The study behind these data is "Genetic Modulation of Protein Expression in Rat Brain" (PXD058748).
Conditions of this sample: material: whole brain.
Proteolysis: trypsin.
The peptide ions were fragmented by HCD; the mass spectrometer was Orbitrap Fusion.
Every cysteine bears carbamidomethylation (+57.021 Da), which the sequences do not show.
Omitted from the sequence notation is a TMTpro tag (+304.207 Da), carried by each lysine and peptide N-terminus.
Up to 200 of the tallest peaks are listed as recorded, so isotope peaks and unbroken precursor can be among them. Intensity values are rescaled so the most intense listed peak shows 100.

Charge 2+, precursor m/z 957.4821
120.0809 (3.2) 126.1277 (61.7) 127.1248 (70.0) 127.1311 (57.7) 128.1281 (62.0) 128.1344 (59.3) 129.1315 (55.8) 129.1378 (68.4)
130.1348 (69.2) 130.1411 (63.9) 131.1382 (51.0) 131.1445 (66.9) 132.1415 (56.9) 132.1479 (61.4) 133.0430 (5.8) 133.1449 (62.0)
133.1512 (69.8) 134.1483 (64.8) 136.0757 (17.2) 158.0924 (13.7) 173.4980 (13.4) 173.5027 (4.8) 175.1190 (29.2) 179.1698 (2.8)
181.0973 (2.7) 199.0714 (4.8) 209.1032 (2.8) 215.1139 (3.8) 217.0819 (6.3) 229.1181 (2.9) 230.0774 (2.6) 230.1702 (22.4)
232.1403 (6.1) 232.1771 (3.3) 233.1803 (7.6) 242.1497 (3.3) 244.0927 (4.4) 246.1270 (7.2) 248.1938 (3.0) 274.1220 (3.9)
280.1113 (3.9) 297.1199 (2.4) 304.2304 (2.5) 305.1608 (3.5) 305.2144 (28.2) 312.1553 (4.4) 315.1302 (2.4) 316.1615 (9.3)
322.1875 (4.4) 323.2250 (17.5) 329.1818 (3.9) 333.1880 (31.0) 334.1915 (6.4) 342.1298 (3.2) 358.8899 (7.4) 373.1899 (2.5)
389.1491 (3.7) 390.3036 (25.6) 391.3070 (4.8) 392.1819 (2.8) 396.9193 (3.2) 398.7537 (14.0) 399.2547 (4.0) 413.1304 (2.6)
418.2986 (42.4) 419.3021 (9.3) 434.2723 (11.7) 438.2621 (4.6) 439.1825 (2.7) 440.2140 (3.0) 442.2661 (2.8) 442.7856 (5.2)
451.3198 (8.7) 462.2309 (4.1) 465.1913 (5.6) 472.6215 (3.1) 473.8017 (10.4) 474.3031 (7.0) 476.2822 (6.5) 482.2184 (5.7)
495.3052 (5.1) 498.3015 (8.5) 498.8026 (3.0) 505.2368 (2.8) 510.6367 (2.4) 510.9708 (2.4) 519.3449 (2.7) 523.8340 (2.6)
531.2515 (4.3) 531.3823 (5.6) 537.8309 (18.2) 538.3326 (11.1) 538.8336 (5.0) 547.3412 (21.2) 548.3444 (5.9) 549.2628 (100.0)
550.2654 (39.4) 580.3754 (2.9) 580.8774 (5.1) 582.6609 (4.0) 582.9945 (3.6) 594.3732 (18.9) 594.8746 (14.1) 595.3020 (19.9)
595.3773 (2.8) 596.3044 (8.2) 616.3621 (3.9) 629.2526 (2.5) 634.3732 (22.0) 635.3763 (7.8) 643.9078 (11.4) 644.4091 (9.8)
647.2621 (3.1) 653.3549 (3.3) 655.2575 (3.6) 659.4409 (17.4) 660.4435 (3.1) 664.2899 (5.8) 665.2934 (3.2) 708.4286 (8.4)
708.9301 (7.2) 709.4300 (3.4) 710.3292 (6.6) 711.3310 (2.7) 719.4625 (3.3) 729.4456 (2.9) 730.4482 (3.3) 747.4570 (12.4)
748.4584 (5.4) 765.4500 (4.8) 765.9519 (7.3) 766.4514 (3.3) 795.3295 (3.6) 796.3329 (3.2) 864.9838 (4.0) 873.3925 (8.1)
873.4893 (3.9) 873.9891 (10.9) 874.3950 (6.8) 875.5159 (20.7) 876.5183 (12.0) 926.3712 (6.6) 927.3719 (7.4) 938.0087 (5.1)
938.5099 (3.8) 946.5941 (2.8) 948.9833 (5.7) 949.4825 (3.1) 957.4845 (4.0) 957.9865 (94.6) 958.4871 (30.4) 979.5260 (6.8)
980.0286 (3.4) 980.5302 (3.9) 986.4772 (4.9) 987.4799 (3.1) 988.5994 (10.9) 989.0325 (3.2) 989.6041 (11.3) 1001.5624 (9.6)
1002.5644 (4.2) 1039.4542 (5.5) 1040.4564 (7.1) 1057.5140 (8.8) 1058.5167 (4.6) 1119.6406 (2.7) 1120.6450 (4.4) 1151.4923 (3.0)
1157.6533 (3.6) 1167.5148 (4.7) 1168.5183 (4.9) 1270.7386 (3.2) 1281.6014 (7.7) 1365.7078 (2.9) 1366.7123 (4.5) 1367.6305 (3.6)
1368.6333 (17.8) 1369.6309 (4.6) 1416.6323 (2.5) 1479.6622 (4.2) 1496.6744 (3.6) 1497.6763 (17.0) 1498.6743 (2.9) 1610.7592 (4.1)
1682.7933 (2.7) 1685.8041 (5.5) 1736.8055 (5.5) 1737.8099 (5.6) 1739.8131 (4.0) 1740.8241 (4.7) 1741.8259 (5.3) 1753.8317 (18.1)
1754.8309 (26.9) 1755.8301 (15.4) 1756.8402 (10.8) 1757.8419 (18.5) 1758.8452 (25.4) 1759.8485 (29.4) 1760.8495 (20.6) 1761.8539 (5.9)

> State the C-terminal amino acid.
Residue: arginine (R).

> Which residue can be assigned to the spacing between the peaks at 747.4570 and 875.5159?
Here the gap is 128.0589, a match for glutamine (Q) with its residue mass of 128.0586.

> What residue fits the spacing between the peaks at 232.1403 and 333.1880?
The match is threonine (T): gap 101.0477, residue mass 101.0477.

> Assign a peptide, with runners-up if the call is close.
1. IESIQLMMDSETGR (confident, 99%)

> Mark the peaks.
549.2628 → y5
127.1248 → tag reporter
133.1512 → tag reporter
130.1348 → tag reporter
129.1378 → tag reporter
131.1445 → tag reporter
134.1483 → tag reporter
130.1411 → tag reporter
128.1281 → tag reporter
133.1449 → tag reporter
126.1277 → tag reporter
132.1479 → tag reporter
128.1344 → tag reporter
127.1311 → tag reporter
132.1415 → tag reporter
129.1315 → tag reporter
131.1382 → tag reporter
418.2986 → b1
550.2654 → y5 isotope
333.1880 → y3
175.1190 → y1
305.2144 → intact tag
390.3036 → a1
634.3732 → b3
547.3412 → b2
875.5159 → b5
158.0924 → y1-NH3
747.4570 → b4
876.5183 → b5 isotope
989.6041 → b6 isotope
988.5994 → b6
316.1615 → y3-NH3
419.3021 → b1 isotope
635.3763 → b3 isotope
927.3719 → y8 isotope
1040.4564 → y9 isotope
926.3712 → y8
334.1915 → y3 isotope
232.1403 → y2
548.3444 → b2 isotope
664.2899 → y6
1039.4542 → y9
748.4584 → b4 isotope
1168.5183 → y10 isotope
391.3070 → a1 isotope
1167.5148 → y10
1366.7123 → b9 isotope
531.2515 → y5-H2O
462.2309 → y4
957.4845 → parent^2
329.1818 → SIQ internal
616.3621 → b3-H2O
215.1139 → y2-NH3
1367.6305 → y12
1496.6744 → y13
795.3295 → y7
719.4625 → a4
796.3329 → y7 isotope
665.2934 → y6 isotope
647.2621 → y6-NH3
729.4456 → b4-H2O
1365.7078 → b9
442.2661 → SIQL internal
519.3449 → a2
1119.6406 → b7
373.1899 → QLM internal